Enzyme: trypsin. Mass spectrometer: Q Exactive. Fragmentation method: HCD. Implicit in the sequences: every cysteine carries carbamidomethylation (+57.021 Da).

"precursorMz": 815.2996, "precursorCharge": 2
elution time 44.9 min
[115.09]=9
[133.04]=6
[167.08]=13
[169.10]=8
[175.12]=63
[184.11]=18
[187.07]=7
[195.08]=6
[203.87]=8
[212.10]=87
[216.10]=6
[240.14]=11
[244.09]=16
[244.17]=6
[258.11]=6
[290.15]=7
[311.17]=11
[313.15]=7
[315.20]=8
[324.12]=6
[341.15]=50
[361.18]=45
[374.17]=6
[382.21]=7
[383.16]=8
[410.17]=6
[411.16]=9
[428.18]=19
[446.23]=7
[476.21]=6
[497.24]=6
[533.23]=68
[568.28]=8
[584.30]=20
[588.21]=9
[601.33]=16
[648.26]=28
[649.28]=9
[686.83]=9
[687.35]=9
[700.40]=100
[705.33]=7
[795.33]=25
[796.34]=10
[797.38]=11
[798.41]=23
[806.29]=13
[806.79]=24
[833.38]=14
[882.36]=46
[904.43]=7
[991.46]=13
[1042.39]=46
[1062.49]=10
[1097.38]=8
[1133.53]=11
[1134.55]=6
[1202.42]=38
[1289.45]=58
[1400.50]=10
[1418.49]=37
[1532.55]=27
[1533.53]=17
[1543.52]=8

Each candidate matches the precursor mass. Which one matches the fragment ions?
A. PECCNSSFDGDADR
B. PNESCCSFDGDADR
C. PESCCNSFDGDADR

B, that is, PNESCCSFDGDADR. A count of matched b and y ions gives 10 for A, 18 for B and 10 for C.

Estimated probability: 99%
Matched peaks: 133.04: imm(C(cam)) | 175.12: y1 | 184.11: a2 | 187.07: internal-DA | 195.08: b2-NH3 | 212.10: b2 | 216.10: internal-NE-CO | 244.09: internal-NE | 290.15: y2 | 313.15: a3 | 324.12: b3-NH3 | 341.15: b3 | 361.18: y3 | 410.17: b4-H2O | 411.16: b4-NH3 | 428.18: b4 | 476.21: y4 | 533.23: y5 | 588.21: b5 | 648.26: y6 | 795.33: y7 | 806.29: precursor-H2O++ | 806.79: precursor-NH3++ | 882.36: y8 | 1042.39: y9 | 1097.38: b9 | 1202.42: y10 | 1289.45: y11 | 1400.50: y12-H2O | 1418.49: y12 | 1532.55: y13